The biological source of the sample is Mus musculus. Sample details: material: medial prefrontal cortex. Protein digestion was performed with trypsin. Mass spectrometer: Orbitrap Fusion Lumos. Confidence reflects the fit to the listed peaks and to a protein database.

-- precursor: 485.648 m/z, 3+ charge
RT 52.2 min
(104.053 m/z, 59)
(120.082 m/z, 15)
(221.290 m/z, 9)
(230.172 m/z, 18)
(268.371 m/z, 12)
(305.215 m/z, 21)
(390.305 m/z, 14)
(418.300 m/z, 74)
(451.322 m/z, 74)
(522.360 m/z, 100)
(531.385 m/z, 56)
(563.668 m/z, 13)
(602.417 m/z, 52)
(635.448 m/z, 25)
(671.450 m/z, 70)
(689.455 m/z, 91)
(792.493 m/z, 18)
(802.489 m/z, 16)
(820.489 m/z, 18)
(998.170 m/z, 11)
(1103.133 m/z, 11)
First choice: (+304.21)-LLASMLAK(+304.21)
Probability correct: 99%
Also possible: none found
Mods: a TMTpro tag on the N-terminus and a TMTpro tag on K8 | Formula: C54[13C]14H121N11[15N]4O16S | Bond coverage: 7 of 7 | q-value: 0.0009 | Precursor neutral mass: 1453.922 Da
Annotated peaks: 104.053 immonium M, 305.215 tag ion, 390.305 a1, 418.300 b1, 451.322 y1, 522.360 y2, 531.385 b2, 602.417 b3, 635.448 y3, 671.450 b4-H2O, 689.455 b4, 802.489 b5-H2O, 820.489 b5